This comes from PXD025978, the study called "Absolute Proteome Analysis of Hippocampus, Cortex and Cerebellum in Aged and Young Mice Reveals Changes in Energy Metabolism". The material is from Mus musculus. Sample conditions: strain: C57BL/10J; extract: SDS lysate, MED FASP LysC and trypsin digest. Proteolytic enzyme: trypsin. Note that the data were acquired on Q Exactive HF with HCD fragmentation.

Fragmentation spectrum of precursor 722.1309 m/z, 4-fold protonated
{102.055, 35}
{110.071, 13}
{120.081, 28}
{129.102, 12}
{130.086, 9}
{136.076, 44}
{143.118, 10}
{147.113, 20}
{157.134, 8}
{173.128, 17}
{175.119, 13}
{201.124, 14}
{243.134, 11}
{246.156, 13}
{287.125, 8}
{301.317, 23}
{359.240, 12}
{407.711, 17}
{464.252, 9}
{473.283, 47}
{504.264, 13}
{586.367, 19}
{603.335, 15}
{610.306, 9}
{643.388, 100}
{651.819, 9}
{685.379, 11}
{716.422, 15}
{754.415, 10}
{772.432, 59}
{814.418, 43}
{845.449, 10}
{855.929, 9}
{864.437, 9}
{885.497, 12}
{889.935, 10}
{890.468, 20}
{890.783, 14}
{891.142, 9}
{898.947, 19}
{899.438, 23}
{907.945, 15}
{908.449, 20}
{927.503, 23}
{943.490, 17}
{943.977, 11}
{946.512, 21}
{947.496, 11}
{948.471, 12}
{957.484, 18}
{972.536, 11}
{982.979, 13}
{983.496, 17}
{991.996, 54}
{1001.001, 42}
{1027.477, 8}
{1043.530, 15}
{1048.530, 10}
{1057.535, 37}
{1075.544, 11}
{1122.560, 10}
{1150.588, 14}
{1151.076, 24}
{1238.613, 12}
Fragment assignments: y1 175.119, y2 246.156, y3 359.240, y4 473.283, y5 586.367, y6 643.388, y7 772.432, y9 972.536, y24 3+ 890.468, b15 2+ 864.437, b16 2+ 907.945, b17 2+ 957.484, b18 2+ 1001.001, b19 2+ 1057.535, b21 2+ 1150.588, y7-H2O 754.415, b9-H2O 1027.477, b15-NH3 2+ 855.929, b16-H2O 2+ 898.947, b16-NH3 2+ 899.438, b17-H2O 2+ 948.471, b18-H2O 2+ 991.996, b19-H2O 2+ 1048.530, a1 102.055, SL-CO internal 173.128, SL internal 201.124, EL internal 243.134, b16 2+ isotope 908.449
Candidate sequences:
1. ESTELRAEEIENRVASVSLEGLNLAR (0.90)
Modifications: none
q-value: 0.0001
Species: Mus musculus
Measured neutral mass: 2884.494 Da
Order not shown by the fragments: E1-S2, T3-A15